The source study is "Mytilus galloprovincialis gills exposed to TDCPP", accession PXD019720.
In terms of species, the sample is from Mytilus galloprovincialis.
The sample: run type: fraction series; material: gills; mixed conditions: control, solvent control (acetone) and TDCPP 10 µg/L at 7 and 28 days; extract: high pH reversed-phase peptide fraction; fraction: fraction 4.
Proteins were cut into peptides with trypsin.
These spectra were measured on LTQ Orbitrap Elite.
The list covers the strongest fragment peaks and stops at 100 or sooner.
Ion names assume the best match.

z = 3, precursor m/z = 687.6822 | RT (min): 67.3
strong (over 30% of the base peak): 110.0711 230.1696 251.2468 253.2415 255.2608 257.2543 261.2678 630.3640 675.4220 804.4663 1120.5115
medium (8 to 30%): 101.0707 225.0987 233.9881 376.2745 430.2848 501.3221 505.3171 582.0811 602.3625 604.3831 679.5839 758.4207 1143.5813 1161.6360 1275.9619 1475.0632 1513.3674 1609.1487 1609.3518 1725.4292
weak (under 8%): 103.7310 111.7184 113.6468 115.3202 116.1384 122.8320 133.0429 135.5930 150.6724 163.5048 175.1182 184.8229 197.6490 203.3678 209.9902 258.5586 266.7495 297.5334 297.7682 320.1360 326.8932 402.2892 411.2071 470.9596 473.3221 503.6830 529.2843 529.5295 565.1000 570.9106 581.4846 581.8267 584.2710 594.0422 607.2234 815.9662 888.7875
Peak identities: 376.2745 = y1; 505.3171 = y2; 604.3831 = y3; 675.4220 = y4; 804.4663 = y5; 1143.5813 = y8; 430.2848 = b2; 501.3221 = b3; 630.3640 = b4; 758.4207 = b5; 1120.5115 = b8; 402.2892 = a2; 473.3221 = a3; 101.0707 = immonium Q; 110.0711 = immonium H; 133.0429 = immonium C(cam); 230.1696 = tag ion
Match: [+229.1629]-SLAEQC[+57.0215]SDHEAVEK[+229.1629]
Posterior probability: 99%
Close rivals: none close
Mods: a TMT 6/10/11-plex tag on the N-terminus, carbamidomethylation on C6 and a TMT 6/10/11-plex tag on K14; Error: -0.1 ppm; Backbone bonds with an ion: 11 of 13; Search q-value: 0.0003; Protein's organism: Mytilus galloprovincialis